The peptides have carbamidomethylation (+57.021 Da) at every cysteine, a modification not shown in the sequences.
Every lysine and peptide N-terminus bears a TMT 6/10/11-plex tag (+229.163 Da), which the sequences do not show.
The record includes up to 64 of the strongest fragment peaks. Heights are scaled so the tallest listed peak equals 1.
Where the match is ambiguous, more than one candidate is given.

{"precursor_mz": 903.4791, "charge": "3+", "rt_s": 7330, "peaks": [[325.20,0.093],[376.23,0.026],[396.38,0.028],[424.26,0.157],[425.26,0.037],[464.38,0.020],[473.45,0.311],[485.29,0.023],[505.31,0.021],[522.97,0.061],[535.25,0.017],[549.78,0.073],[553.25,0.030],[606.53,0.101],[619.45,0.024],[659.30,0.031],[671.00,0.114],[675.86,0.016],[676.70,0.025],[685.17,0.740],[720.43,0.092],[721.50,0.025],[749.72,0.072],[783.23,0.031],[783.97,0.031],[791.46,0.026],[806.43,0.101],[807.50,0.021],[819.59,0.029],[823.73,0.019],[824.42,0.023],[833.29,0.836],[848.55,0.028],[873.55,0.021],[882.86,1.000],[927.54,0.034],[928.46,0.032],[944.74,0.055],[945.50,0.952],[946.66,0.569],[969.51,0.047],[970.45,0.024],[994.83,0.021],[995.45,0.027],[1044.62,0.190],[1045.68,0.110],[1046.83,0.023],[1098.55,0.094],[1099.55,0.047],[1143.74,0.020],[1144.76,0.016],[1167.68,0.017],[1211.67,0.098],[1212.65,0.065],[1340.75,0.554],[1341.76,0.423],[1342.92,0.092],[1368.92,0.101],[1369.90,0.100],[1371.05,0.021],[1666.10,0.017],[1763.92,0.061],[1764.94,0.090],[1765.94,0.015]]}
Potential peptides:
* AASEAFYEIEPQVVPGATNEK, probability 99%
Modifications: only the fixed ones
Elemental formula: C116[13C]8H192N26[15N]2O39
Bonds covered: 15 of 20
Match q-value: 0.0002
Observed mass: 2707.415 Da
Fragment annotation:
- 882.86: b14++
- 945.50: y7+
- 833.29: b13++
- 685.17: y11++
- 946.66: y7+ 13C
- 1340.75: b10+
- 1341.76: b10+ 13C
- 473.45: y7++
- 1044.62: y8+
- 671.00: b10++
- 1368.92: y11+
- 606.53: b9++
- 806.43: b6+
- 1369.90: y11+ 13C
- 1211.67: b9+
- 1098.55: b8+
- 720.43: y4+
- 749.72: y12++
- 1212.65: b9+ 13C
- 1763.92: b14+
- 522.97: y8++
- 1099.55: b8+ 13C
- 969.51: b7+
- 927.54: y7-H2O+
- 659.30: b5+
- 848.55: y6+
- 396.38: y5++
- 376.23: y1+
- 791.46: y5+
- 721.50: y4+ 13C
- 619.45: y3+
- 970.45: b7+ 13C
- 485.29: b7++
- 807.50: b6+ 13C
- 873.55: b14-H2O++
- 505.31: y2+
- 1143.74: y9+
- 1144.76: y9+ 13C

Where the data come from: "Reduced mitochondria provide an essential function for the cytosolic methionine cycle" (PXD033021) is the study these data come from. Organism(s): Paratrimastix pyriformis. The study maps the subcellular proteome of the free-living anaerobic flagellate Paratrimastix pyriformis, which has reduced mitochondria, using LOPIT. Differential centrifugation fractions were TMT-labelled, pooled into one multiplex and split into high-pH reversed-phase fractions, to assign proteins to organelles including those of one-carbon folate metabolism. Sample details: material: cells; tmt channels: differential centrifugation subcellular fractions (LOPIT). Digestion protease: trypsin. Fragmentation by CID; spectra measured on Orbitrap Fusion. Fragment masses are of low resolution, good to about 0.5 m/z.